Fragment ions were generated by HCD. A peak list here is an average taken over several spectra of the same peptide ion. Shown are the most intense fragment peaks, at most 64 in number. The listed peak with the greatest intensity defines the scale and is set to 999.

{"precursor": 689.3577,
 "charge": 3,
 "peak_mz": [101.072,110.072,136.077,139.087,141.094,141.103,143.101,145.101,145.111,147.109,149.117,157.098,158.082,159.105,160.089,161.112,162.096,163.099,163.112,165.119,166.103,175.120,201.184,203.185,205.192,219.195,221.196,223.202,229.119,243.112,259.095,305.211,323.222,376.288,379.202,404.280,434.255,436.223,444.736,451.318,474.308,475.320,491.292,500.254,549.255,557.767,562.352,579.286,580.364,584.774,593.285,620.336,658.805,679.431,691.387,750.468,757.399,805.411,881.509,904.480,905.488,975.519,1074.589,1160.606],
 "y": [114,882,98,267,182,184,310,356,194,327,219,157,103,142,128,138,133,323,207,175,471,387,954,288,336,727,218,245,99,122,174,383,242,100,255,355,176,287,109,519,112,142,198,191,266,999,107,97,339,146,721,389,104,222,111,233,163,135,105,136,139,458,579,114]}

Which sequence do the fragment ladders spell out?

Precursor: m/z 689.3577; charge: 3+; neutral mass: 2065.051 Da.

y ladder, read from the C-terminal end, beginning with water plus a proton (19.018):
y1 451.318: +432.300 = K(+304.21)
y2 580.364: +129.046 = E
y3 679.431: +99.067 = V
y4 750.468: +71.037 = A
y5 881.509: +131.041 = M
The last y ion falls 1184.55 short of MH+, which corresponds to a gap, not read here

Here is the b series, read from the N-terminus and starting from a proton (1.007):
b1 491.292: +490.285 = W with the terminal +304.21
b2 620.336: +129.044 = E
b3 757.399: +137.063 = H

Given the precursor mass, the b ion at 757.399 and the y ion at 881.509 break bonds that are 428.16 apart: a gap, not read here

Reading, N- to C-terminus: (itraq8)-WEH<gap 428.16>MAVEK(itraq8) (unresolved stretches are given as masses).

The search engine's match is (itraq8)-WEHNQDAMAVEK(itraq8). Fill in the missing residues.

428.16 = NQDA (calculated 428.166)
Its calculated mass is 2065.051 Da, and the precursor gives 2065.051.

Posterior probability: 0.99
Annotated peaks: 101.072: Q immonium, 110.072: H immonium, 305.211: cleaved tag, 379.202: b3++, 436.223: b4++, 451.318: y1, 491.292: b1, 500.254: b5++, 549.255: b6-NH3++, 557.767: b6++, 562.352: y2-H2O, 580.364: y2, 584.774: b7-NH3++, 593.285: b7++, 620.336: b2, 658.805: b8++, 679.431: y3, 750.468: y4, 757.399: b3, 881.509: y5